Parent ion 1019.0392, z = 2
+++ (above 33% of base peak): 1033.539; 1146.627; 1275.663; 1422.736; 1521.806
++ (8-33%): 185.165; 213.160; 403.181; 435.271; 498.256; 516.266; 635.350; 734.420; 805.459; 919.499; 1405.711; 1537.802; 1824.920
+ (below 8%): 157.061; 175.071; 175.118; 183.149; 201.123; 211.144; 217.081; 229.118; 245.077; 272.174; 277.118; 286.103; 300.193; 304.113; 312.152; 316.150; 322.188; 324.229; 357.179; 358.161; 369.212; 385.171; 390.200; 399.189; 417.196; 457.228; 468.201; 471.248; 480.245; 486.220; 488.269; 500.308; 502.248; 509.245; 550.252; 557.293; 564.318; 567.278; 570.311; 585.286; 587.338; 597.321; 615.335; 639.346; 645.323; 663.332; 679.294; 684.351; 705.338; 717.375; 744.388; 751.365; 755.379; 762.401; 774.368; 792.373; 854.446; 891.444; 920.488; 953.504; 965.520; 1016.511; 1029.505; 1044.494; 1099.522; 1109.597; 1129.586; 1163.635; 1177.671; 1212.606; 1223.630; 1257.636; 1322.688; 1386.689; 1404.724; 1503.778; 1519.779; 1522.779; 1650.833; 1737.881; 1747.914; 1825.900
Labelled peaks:
  175.118 y1
  322.188 y2
  435.271 y3
  564.318 y4
  635.350 y5
  734.420 y6
  805.459 y7
  919.499 y8
  1033.539 y9
  1146.627 y10
  1275.663 y11
  1422.736 y12
  1521.806 y13
  1737.881 y15
  1824.920 y16
  213.160 b2
  300.193 b3
  516.266 b5
  615.335 b6
  762.401 b7
  891.444 b8
  1016.511 y9-NH3
  1404.724 y12-H2O
  1405.711 y12-NH3
  369.212 b4-H2O
  498.256 b5-H2O
  597.321 b6-H2O
  744.388 b7-H2O
  185.165 a2
  488.269 a5
  587.338 a6
  157.061 internal SS-H2O
  175.071 internal SS
  201.123 internal EV-CO
  217.081 internal SE
  229.118 internal EV
  277.118 internal FE
  286.103 internal SSE-H2O
  304.113 internal SSE
  316.150 internal SEV
  357.179 internal ELN
  390.200 internal FEL
  403.181 internal VSSE
Call: LVSSEVFELNNAVAELFR [99%]
Mods: none; Calculated monoisotopic mass: 2036.0579 Da; Error: +2.9 ppm; Intensity explained: 77%; Protein: Nucleoporin NUP82 (SMACR_05282, A0A8S8ZLS3); Residues: 680-697; Order taken from the database: L1-V2, S4-E5

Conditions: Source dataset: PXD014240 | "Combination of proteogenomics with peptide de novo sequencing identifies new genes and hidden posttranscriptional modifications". The biological source of the sample is Sordaria macrospora. Conditions of this sample: strain: R19027 (wild type); genotype: wild type; genome: PRJNA391581; material: mycelium; time: 7 days; medium: BMM liquid medium; method: trypsin digestion, pH 8. The proteins were cleaved with trypsin.